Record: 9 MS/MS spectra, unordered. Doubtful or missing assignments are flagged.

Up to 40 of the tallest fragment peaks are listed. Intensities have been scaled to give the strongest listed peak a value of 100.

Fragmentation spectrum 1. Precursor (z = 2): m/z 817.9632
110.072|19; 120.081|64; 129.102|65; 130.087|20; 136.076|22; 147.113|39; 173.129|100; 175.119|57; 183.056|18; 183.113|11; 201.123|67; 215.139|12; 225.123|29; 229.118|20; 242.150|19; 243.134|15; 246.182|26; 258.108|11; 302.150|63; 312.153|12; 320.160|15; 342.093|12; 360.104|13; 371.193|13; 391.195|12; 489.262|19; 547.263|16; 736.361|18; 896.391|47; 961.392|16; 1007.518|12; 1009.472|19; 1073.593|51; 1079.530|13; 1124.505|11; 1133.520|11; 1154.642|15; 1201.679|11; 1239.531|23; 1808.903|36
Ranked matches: {"ATFIKPTDLLNSSVK selected as M+1": 0.90}
Monoisotopic mass: 1632.9087 Da; Explained intensity: 33%
Labelled peaks:
110.072|19 "n/a"; 120.081|64 "Imm-F"; 129.102|65 "y1-H2O"; 130.087|20 "y1-NH3"; 136.076|22 "n/a"; 147.113|39 "y1"; 173.129|100 "n/a"; 175.119|57 "n/a"; 183.056|18 "n/a"; 183.113|11 "n/a"; 201.123|67 "n/a"; 215.139|12 "n/a"; 225.123|29 "n/a"; 229.118|20 "n/a"; 242.150|19 "n/a"; 243.134|15 "n/a"; 246.182|26 "y2"; 258.108|11 "n/a"; 302.150|63 "b3-H2O"; 312.153|12 "n/a"; 320.160|15 "b3"; 342.093|12 "n/a"; 360.104|13 "n/a"; 371.193|13 "n/a"; 391.195|12 "n/a"; 489.262|19 "n/a"; 547.263|16 "n/a"; 736.361|18 "n/a"; 896.391|47 "n/a"; 961.392|16 "n/a"; 1007.518|12 "n/a"; 1009.472|19 "n/a"; 1073.593|51 "y10"; 1079.530|13 "n/a"; 1124.505|11 "n/a"; 1133.520|11 "n/a"; 1154.642|15 "n/a"; 1201.679|11 "y11"; 1239.531|23 "n/a"; 1808.903|36 "n/a"

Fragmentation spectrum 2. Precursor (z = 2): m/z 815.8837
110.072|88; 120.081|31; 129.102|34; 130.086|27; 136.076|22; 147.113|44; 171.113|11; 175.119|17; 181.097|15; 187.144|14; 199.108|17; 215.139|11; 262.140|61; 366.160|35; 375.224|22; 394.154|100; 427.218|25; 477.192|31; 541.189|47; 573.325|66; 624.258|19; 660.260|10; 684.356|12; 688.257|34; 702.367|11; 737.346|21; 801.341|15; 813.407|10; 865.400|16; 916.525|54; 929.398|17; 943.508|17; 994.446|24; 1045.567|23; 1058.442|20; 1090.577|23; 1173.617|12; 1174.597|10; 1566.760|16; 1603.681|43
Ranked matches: {"C(+39.99)LHM(+15.99)FLQEPTIDK": 0.70}
Labelled peaks:
110.072|88 "Imm-H"; 120.081|31 "Imm-F"; 129.102|34 "y1-H2O"; 130.086|27 "y1-NH3"; 136.076|22 "n/a"; 147.113|44 "y1"; 171.113|11 "PT-CO internal"; 175.119|17 "n/a"; 181.097|15 "PT-H2O internal"; 187.144|14 "TI-CO internal"; 199.108|17 "PT internal"; 215.139|11 "TI internal"; 262.140|61 "y2"; 366.160|35 "a3"; 375.224|22 "y3"; 394.154|100 "b3"; 427.218|25 "PTID internal"; 477.192|31 "b4-CH4SO"; 541.189|47 "b4"; 573.325|66 "y5"; 624.258|19 "b5-CH4SO"; 660.260|10 "a5"; 684.356|12 "y6-H2O"; 688.257|34 "b5"; 702.367|11 "y6"; 737.346|21 "b6-CH4SO"; 801.341|15 "b6"; 813.407|10 "n/a"; 865.400|16 "b7-CH4SO"; 916.525|54 "n/a"; 929.398|17 "b7"; 943.508|17 "y8"; 994.446|24 "b8-CH4SO"; 1045.567|23 "n/a"; 1058.442|20 "b8"; 1090.577|23 "y9"; 1173.617|12 "y10-CH4SO"; 1174.597|10 "n/a"; 1566.760|16 "n/a"; 1603.681|43 "n/a"

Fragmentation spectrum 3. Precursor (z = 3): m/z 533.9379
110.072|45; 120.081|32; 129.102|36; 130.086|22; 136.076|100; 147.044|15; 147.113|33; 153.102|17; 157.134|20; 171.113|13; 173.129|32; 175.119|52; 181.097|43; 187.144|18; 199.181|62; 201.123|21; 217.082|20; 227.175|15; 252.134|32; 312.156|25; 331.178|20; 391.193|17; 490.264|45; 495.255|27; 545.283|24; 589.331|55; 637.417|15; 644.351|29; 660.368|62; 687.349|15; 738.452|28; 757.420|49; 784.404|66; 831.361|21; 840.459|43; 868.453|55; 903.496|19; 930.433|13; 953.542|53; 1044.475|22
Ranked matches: {"LLDTINVEESHW(+15.99)K": 0.35}
Labelled peaks:
110.072|45 "Imm-H"; 120.081|32 "n/a"; 129.102|36 "y1-H2O"; 130.086|22 "y1-NH3"; 136.076|100 "n/a"; 147.044|15 "n/a"; 147.113|33 "y1"; 153.102|17 "n/a"; 157.134|20 "n/a"; 171.113|13 "n/a"; 173.129|32 "n/a"; 175.119|52 "n/a"; 181.097|43 "n/a"; 187.144|18 "n/a"; 199.181|62 "a2"; 201.123|21 "n/a"; 217.082|20 "n/a"; 227.175|15 "b2"; 252.134|32 "n/a"; 312.156|25 "n/a"; 331.178|20 "y2-H2O"; 391.193|17 "n/a"; 490.264|45 "n/a"; 495.255|27 "n/a"; 545.283|24 "n/a"; 589.331|55 "n/a"; 637.417|15 "n/a"; 644.351|29 "n/a"; 660.368|62 "n/a"; 687.349|15 "n/a"; 738.452|28 "n/a"; 757.420|49 "n/a"; 784.404|66 "n/a"; 831.361|21 "y6"; 840.459|43 "n/a"; 868.453|55 "n/a"; 903.496|19 "n/a"; 930.433|13 "y7"; 953.542|53 "n/a"; 1044.475|22 "y8"

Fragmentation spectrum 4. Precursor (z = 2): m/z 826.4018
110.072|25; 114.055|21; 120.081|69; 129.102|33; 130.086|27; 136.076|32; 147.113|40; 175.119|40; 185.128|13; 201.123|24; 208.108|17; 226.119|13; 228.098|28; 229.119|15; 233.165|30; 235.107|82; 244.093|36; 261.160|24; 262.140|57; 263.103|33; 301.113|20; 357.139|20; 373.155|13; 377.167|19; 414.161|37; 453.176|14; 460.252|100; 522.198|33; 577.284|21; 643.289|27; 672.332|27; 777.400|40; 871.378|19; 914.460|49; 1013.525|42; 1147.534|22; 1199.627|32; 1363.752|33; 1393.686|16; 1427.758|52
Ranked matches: {"DFW(+3.99)SVVHSLSLDDK": 0.90}
Monoisotopic mass: 1650.7890 Da; Error: +0.1 ppm; Explained intensity: 50%
Labelled peaks:
110.072|25 "Imm-H"; 114.055|21 "n/a"; 120.081|69 "Imm-F"; 129.102|33 "y1-H2O"; 130.086|27 "y1-NH3"; 136.076|32 "n/a"; 147.113|40 "y1"; 175.119|40 "n/a"; 185.128|13 "n/a"; 201.123|24 "SL internal"; 208.108|17 "n/a"; 226.119|13 "n/a"; 228.098|28 "n/a"; 229.119|15 "LD internal"; 233.165|30 "n/a"; 235.107|82 "a2"; 244.093|36 "n/a"; 261.160|24 "n/a"; 262.140|57 "y2"; 263.103|33 "b2"; 301.113|20 "n/a"; 357.139|20 "n/a"; 373.155|13 "n/a"; 377.167|19 "y3"; 414.161|37 "n/a"; 453.176|14 "b3"; 460.252|100 "n/a"; 522.198|33 "b4-H2O"; 577.284|21 "y5"; 643.289|27 "n/a"; 672.332|27 "n/a"; 777.400|40 "y7"; 871.378|19 "n/a"; 914.460|49 "y8"; 1013.525|42 "y9"; 1147.534|22 "n/a"; 1199.627|32 "y11"; 1363.752|33 "n/a"; 1393.686|16 "n/a"; 1427.758|52 "n/a"

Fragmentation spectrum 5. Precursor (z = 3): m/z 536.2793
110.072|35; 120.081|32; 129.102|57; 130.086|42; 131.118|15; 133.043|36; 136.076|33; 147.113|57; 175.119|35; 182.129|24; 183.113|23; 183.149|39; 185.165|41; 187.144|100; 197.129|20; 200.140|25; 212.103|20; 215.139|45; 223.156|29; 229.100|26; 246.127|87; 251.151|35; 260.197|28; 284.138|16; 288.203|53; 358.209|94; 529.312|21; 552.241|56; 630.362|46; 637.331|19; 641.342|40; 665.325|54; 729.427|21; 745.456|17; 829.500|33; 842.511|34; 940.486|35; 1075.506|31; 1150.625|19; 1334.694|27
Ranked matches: {"HIN(+0.98)GEILTSPWPNK": 0.95}
Monoisotopic mass: 1605.8151 Da; Error: +0.6 ppm; Explained intensity: 36%
Labelled peaks:
110.072|35 "Imm-H"; 120.081|32 "n/a"; 129.102|57 "y1-H2O"; 130.086|42 "y1-NH3"; 131.118|15 "n/a"; 133.043|36 "n/a"; 136.076|33 "n/a"; 147.113|57 "y1"; 175.119|35 "n/a"; 182.129|24 "n/a"; 183.113|23 "n/a"; 183.149|39 "n/a"; 185.165|41 "n/a"; 187.144|100 "n/a"; 197.129|20 "n/a"; 200.140|25 "n/a"; 212.103|20 "b4++"; 215.139|45 "n/a"; 223.156|29 "a2"; 229.100|26 "n/a"; 246.127|87 "n/a"; 251.151|35 "b2"; 260.197|28 "n/a"; 284.138|16 "n/a"; 288.203|53 "n/a"; 358.209|94 "y3"; 529.312|21 "n/a"; 552.241|56 "b5"; 630.362|46 "n/a"; 637.331|19 "a6"; 641.342|40 "y5"; 665.325|54 "b6"; 729.427|21 "n/a"; 745.456|17 "n/a"; 829.500|33 "n/a"; 842.511|34 "n/a"; 940.486|35 "n/a"; 1075.506|31 "n/a"; 1150.625|19 "n/a"; 1334.694|27 "n/a"

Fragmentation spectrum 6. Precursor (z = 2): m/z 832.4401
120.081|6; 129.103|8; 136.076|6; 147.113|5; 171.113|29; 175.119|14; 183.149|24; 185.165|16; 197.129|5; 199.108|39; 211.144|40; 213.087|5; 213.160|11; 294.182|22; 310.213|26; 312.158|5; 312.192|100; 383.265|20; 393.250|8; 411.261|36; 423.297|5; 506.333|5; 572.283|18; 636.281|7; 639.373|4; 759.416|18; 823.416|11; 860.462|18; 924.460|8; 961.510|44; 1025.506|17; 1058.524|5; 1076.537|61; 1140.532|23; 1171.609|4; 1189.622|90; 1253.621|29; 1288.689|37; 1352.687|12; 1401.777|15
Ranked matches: {"TPLVLDTTGLW(+31.99)LM(+15.99)R": 0.85}
Monoisotopic mass: 1662.8651 Da; Error: +0.3 ppm; Explained intensity: 92%
Labelled peaks:
120.081|6 "n/a"; 129.103|8 "n/a"; 136.076|6 "n/a"; 147.113|5 "n/a"; 171.113|29 "a2"; 175.119|14 "y1"; 183.149|24 "PL-CO internal"; 185.165|16 "LV-CO internal"; 197.129|5 "n/a"; 199.108|39 "b2"; 211.144|40 "PL internal"; 213.087|5 "n/a"; 213.160|11 "LV internal"; 294.182|22 "b3-H2O"; 310.213|26 "PLV internal"; 312.158|5 "n/a"; 312.192|100 "b3"; 383.265|20 "a4"; 393.250|8 "b4-H2O"; 411.261|36 "b4"; 423.297|5 "PLVL internal"; 506.333|5 "b5-H2O"; 572.283|18 "n/a"; 636.281|7 "y4-NH3"; 639.373|4 "b6"; 759.416|18 "y6-CH4SO"; 823.416|11 "y6"; 860.462|18 "y7-CH4SO"; 924.460|8 "y7"; 961.510|44 "y8-CH4SO"; 1025.506|17 "y8"; 1058.524|5 "n/a"; 1076.537|61 "y9-CH4SO"; 1140.532|23 "y9"; 1171.609|4 "n/a"; 1189.622|90 "y10-CH4SO"; 1253.621|29 "y10"; 1288.689|37 "y11-CH4SO"; 1352.687|12 "y11"; 1401.777|15 "y12-CH4SO"

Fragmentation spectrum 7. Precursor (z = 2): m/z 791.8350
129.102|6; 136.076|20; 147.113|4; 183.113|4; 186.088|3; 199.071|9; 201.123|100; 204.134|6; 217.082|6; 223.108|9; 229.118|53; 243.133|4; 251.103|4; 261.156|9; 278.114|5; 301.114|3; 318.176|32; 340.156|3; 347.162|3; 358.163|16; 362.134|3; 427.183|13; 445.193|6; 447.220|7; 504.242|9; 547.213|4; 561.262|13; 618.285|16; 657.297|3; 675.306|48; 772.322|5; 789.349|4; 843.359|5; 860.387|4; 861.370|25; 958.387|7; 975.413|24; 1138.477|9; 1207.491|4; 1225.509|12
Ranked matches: {"DLESYNAN(+0.98)GGGGEGGGK": 0.45, "DLESYN(+0.98)ANGGGGEGGGK": 0.45}
These differ only in where the modification sits.
Labelled peaks for the leading candidate:
129.102|6 "y1-H2O"; 136.076|20 "Imm-Y"; 147.113|4 "y1"; 183.113|4 "n/a"; 186.088|3 "NA internal"; 199.071|9 "ES-H2O internal"; 201.123|100 "a2"; 204.134|6 "y2"; 217.082|6 "ES internal"; 223.108|9 "SY-CO internal"; 229.118|53 "b2"; 243.133|4 "LE internal"; 251.103|4 "SY internal"; 261.156|9 "y3"; 278.114|5 "YN internal"; 301.114|3 "NAN(+0.98) internal"; 318.176|32 "y4"; 340.156|3 "n/a"; 347.162|3 "n/a"; 358.163|16 "b3"; 362.134|3 "n/a"; 427.183|13 "b4-H2O"; 445.193|6 "b4"; 447.220|7 "y5"; 504.242|9 "y6"; 547.213|4 "n/a"; 561.262|13 "y7"; 618.285|16 "y8"; 657.297|3 "y9-H2O"; 675.306|48 "y9"; 772.322|5 "y10-H2O"; 789.349|4 "n/a"; 843.359|5 "y11-H2O"; 860.387|4 "n/a"; 861.370|25 "y11"; 958.387|7 "y12-NH3"; 975.413|24 "y12"; 1138.477|9 "y13"; 1207.491|4 "y14-H2O"; 1225.509|12 "y14"

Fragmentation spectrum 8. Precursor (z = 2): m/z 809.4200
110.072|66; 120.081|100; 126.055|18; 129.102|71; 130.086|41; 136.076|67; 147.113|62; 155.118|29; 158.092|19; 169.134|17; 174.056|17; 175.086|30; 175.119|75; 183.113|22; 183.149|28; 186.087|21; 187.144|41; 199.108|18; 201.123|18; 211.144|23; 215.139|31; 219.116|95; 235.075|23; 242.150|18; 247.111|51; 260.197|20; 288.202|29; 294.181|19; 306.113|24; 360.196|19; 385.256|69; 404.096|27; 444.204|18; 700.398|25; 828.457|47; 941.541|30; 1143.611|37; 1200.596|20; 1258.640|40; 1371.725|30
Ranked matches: {"M(+15.99)VLDW(+15.99)IQESVPIR": 0.90}
Monoisotopic mass: 1616.8232 Da; Error: +1.4 ppm; Explained intensity: 40%
Labelled peaks:
110.072|66 "n/a"; 120.081|100 "n/a"; 126.055|18 "n/a"; 129.102|71 "n/a"; 130.086|41 "n/a"; 136.076|67 "n/a"; 147.113|62 "n/a"; 155.118|29 "n/a"; 158.092|19 "y1-NH3"; 169.134|17 "n/a"; 174.056|17 "n/a"; 175.086|30 "n/a"; 175.119|75 "y1"; 183.113|22 "b2-CH4SO"; 183.149|28 "n/a"; 186.087|21 "n/a"; 187.144|41 "n/a"; 199.108|18 "n/a"; 201.123|18 "n/a"; 211.144|23 "n/a"; 215.139|31 "n/a"; 219.116|95 "a2"; 235.075|23 "n/a"; 242.150|18 "n/a"; 247.111|51 "b2"; 260.197|20 "n/a"; 288.202|29 "y2"; 294.181|19 "n/a"; 306.113|24 "n/a"; 360.196|19 "b3"; 385.256|69 "y3"; 404.096|27 "n/a"; 444.204|18 "n/a"; 700.398|25 "y6"; 828.457|47 "y7"; 941.541|30 "y8"; 1143.611|37 "y9"; 1200.596|20 "n/a"; 1258.640|40 "y10"; 1371.725|30 "y11"

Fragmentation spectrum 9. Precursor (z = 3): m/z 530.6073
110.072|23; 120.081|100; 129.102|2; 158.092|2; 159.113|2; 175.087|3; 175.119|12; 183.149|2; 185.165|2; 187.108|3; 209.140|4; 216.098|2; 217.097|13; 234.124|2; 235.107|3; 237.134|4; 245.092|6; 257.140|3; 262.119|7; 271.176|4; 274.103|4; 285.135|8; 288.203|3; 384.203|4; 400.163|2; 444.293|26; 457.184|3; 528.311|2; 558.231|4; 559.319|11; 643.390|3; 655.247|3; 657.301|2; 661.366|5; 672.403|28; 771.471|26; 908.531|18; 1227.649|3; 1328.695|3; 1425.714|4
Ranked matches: {"FNTGDFHVIN(+0.98)GVLR": 0.99}
Monoisotopic mass: 1588.7998 Da; Error: +0.2 ppm; Explained intensity: 87%
Labelled peaks:
110.072|23 "Imm-H"; 120.081|100 "Imm-F"; 129.102|2 "n/a"; 158.092|2 "y1-NH3"; 159.113|2 "n/a"; 175.087|3 "n/a"; 175.119|12 "y1"; 183.149|2 "n/a"; 185.165|2 "n/a"; 187.108|3 "n/a"; 209.140|4 "HV-CO internal"; 216.098|2 "NT internal"; 217.097|13 "n/a"; 234.124|2 "a2"; 235.107|3 "n/a"; 237.134|4 "HV internal"; 245.092|6 "b2-NH3"; 257.140|3 "FH-CO internal"; 262.119|7 "b2"; 271.176|4 "y2-NH3"; 274.103|4 "TGD internal"; 285.135|8 "FH internal"; 288.203|3 "y2"; 384.203|4 "FHV internal"; 400.163|2 "DFH internal"; 444.293|26 "y4"; 457.184|3 "GDFH internal"; 528.311|2 "n/a"; 558.231|4 "n/a"; 559.319|11 "y5"; 643.390|3 "n/a"; 655.247|3 "n/a"; 657.301|2 "n/a"; 661.366|5 "n/a"; 672.403|28 "y6"; 771.471|26 "y7"; 908.531|18 "y8"; 1227.649|3 "y11"; 1328.695|3 "y12"; 1425.714|4 "y13-NH3"

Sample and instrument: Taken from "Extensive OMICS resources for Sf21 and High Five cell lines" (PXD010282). Organisms in this study: Spodoptera frugiperda and Trichoplusia ni. The protease used was trypsin. These are deconvoluted peaks, so an ion of higher charge, the precursor included, can appear at its 1+ m/z.